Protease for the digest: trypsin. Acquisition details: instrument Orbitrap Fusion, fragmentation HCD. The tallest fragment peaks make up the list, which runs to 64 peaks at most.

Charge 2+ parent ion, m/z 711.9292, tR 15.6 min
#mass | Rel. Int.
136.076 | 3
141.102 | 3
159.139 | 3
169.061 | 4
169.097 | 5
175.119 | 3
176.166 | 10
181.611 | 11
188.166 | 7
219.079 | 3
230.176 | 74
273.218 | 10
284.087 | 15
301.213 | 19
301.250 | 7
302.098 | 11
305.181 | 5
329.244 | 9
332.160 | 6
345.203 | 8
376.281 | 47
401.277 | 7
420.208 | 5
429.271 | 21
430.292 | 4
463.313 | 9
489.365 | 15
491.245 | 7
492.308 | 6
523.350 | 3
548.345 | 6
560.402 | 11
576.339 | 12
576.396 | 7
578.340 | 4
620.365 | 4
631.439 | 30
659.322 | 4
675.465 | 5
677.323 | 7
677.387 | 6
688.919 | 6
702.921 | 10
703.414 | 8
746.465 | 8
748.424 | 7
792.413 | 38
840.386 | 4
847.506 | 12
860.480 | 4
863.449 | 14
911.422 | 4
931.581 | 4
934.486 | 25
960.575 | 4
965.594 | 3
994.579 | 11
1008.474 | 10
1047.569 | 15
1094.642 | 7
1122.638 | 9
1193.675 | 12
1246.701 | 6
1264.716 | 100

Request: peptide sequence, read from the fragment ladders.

The neutral mass of the precursor (m/z 711.9292, 2+) is 1421.844 Da.

For the y series, read from the C-terminus and start from water plus a proton (19.018):
y1 376.281: +357.263 = K(+229.16)
y2 489.365: +113.084 = L/I
y3 560.402: +71.037 = A
y4 631.439: +71.037 = A
y5 746.465: +115.026 = D
y6 847.506: +101.041 = T
y7 994.579: +147.073 = F
y8 1122.638: +128.059 = Q
Intact peptide (MH+) less the final y ion: 300.21 = A with the terminal +229.16

Start at 1.007 (a proton) and follow the b series from the N-terminus:
b1 301.213: +300.206 = A with the terminal +229.16
b2 429.271: +128.058 = Q
b3 576.339: +147.068 = F
b4 677.387: +101.048 = T
b5 792.413: +115.026 = D
b6 863.449: +71.036 = A
b7 934.486: +71.037 = A
b8 1047.569: +113.083 = L/I
Remaining mass between the last b ion and MH+ - H2O: 357.27 = K(+229.16)

The matched peptide reads [TMT6plex]-AQFTDAAIK[TMT6plex] and has a calculated mass of 1421.828 Da. The steps do not tell L from I, so the letters chosen there are not shown by the ladders.

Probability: 99%
Fragment matches:
273.218 → a1
301.213 → b1
376.281 → y1
401.277 → a2
429.271 → b2
489.365 → y2
548.345 → a3
560.402 → y3
576.339 → b3
631.439 → y4
677.387 → b4
702.921 → p-H2O 2+
703.414 → p-NH3 2+
746.465 → y5
792.413 → b5
847.506 → y6
863.449 → b6
934.486 → b7
994.579 → y7
1047.569 → b8
1122.638 → y8